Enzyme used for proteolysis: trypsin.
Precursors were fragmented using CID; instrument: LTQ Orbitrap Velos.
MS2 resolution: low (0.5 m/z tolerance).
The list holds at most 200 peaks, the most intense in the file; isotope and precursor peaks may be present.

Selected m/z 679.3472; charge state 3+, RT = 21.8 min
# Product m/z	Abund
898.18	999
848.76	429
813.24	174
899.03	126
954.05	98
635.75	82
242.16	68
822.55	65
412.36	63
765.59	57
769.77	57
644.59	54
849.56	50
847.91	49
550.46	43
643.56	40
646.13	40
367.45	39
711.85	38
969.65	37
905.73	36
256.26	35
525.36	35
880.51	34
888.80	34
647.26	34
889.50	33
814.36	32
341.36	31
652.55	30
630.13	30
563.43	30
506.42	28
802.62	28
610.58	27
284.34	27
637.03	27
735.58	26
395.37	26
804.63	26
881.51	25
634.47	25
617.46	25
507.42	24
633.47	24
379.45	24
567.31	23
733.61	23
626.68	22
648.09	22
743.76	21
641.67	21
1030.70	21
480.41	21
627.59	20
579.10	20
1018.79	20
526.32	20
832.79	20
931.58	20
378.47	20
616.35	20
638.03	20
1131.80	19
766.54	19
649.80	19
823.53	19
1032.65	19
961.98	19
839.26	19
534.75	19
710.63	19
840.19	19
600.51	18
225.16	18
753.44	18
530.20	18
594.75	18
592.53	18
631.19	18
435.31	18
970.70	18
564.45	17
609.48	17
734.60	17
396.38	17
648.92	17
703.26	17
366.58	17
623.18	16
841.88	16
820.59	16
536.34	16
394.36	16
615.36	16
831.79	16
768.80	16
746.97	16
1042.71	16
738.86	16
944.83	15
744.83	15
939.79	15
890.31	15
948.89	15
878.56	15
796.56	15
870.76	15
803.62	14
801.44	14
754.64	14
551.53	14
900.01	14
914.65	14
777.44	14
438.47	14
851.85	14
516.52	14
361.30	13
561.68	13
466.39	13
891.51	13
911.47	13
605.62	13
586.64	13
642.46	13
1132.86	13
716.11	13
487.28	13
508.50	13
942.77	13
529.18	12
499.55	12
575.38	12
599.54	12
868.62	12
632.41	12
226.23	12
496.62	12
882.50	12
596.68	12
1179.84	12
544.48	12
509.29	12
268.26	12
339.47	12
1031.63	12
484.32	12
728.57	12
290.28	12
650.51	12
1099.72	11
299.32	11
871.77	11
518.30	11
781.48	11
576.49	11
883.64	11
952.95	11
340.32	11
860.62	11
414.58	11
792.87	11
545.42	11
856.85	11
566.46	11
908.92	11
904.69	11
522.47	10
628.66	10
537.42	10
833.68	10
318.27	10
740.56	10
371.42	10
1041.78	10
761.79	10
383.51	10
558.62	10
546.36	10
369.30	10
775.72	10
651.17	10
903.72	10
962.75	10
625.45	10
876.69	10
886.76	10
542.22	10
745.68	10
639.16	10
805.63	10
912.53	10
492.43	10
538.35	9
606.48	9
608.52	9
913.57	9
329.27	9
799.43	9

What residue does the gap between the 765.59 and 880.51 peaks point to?
Gap 114.92: aspartate (D), residue mass 115.03.

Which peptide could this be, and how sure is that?
- LQVASDENYK(+8.01)DPTNLQGK(+8.01) 0.99

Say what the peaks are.
242.16: b2; 341.36: b3; 412.36: b4; 567.31: y5; 579.10: b10^2; 735.58: b13^2; 765.59: y7; 766.54: y7 13C; 813.24: y14^2; 848.76: y15^2; 880.51: y8; 898.18: y16^2